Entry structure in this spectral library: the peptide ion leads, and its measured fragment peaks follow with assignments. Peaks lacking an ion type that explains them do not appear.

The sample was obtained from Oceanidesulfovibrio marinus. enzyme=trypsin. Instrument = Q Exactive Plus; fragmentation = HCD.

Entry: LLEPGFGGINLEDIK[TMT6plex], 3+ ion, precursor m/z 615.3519
102.055 12 imm E
120.081 10 imm F
155.081 5 internal PG
199.180 49 a2
200.139 9 internal IN-CO
201.123 10 internal DI-CO
215.138 5 internal LE-CO
227.175 43 b2
228.134 12 internal IN
229.118 3 internal DI
230.170 13 intact tag
243.133 11 internal LE
245.077 3 internal ED
245.183 4 y2 2+
302.149 7 internal PGF
342.178 3 internal GGIN
356.217 9 b3
358.158 4 internal LED
359.170 4 internal PGFG
376.275 100 y1
416.192 6 internal PGFGG
489.359 48 y2
529.275 10 internal PGFGGI
604.386 66 y3
657.361 4 b6
715.421 6 y4-H2O
733.429 27 y4
744.918 4 y12 2+
745.418 5 y12 2+ iso1
771.402 8 b8
846.512 7 y5
884.487 5 b9
960.553 5 y6
998.528 8 b10
Confidence: almost certain

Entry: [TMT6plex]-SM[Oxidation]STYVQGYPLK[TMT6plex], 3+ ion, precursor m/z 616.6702
101.071 7 imm Q
136.076 79 imm Y
230.170 40 intact tag
293.709 30 y3 2+
376.275 47 y1
446.203 7 internal QGYP
489.359 21 y2
586.412 100 y3
634.305 8 b4-H2O
652.316 16 b4
749.474 5 y4
751.382 6 b5-CH4SO
806.497 12 y5
815.380 33 b5
914.450 13 b6
1035.532 5 b8-CH4SO
1099.530 12 b8
Confidence: almost certain

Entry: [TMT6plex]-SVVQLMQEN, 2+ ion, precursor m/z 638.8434
101.071 23 imm Q
102.055 9 imm E
104.053 50 imm M
133.061 48 y1
230.113 9 internal QE-CO
230.170 52 intact tag
240.097 8 internal QE-H2O
244.092 43 y2-H2O
258.108 25 internal QE
260.106 20 internal MQ
262.103 11 y2
372.151 20 y3-H2O
373.134 8 y3-NH3
389.147 7 internal MQE
390.161 6 y3
416.270 20 b2
515.339 34 b3
643.397 100 b4
728.486 10 a5
756.481 92 b5
887.521 33 b6
1015.583 10 b7
Confidence: almost certain

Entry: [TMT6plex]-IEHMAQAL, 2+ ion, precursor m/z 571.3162
101.071 27 imm Q
104.053 51 imm M
110.072 19 imm H
132.102 24 y1
172.108 5 internal AQ-CO
200.103 31 internal AQ
203.085 6 internal MA
203.139 10 y2
230.170 22 intact tag
271.140 7 internal AQA
313.187 17 y3-H2O
314.170 5 y3-NH3
315.259 5 a1
331.143 7 internal MAQ
343.254 14 b1
370.701 77 b4 2+
385.207 3 y4-NH3
397.216 3 b5-H2O 2+
406.220 100 b5 2+
470.249 94 b6 2+
472.296 31 b2
497.256 4 b7-NH3 2+
505.767 20 b7 2+
562.801 5 precursor-NH3 2+
581.360 11 a3
609.355 98 b3
712.402 7 a4
740.396 29 b4
783.439 4 a5
811.433 39 b5
939.490 4 b6
Confidence: almost certain

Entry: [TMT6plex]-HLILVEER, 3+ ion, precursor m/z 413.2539
110.071 52 imm H
158.092 12 y1-NH3
175.119 51 y1
184.118 7 b1 2+
185.165 9 internal LV-CO
199.180 19 internal LI-CO
213.159 5 internal LV
227.175 7 internal LI
229.118 6 internal VE
230.170 23 intact tag
240.660 14 b2 2+
287.134 5 y2-NH3
297.201 7 b3 2+
304.161 38 y2
339.233 9 a1
367.228 100 b1
415.193 4 y3-H2O
433.203 24 y3
452.317 7 a2
480.312 90 b2
532.272 48 y4
593.397 25 b3
645.356 70 y5
706.483 5 b4
758.438 8 y6
Confidence: almost certain

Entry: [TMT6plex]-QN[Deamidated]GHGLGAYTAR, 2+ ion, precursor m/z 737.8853
112.087 8 imm R-NH3
175.119 68 y1
230.170 67 intact tag
246.156 13 y2
330.178 11 y3-NH3
330.233 17 a1
347.203 11 y3
358.228 31 b1
447.735 19 b7 2+
473.255 100 b2
483.253 29 b8 2+
530.275 13 b3
564.784 9 b9 2+
606.303 15 b10-H2O 2+
638.322 13 y6
641.825 12 b11-H2O 2+
667.336 25 b4
728.877 30 precursor-H2O 2+
729.374 61 precursor-NH3 2+
808.428 25 y8
837.443 10 b6
945.492 12 y9
965.497 16 b8
1002.511 74 y10
1117.544 25 y11
Confidence: almost certain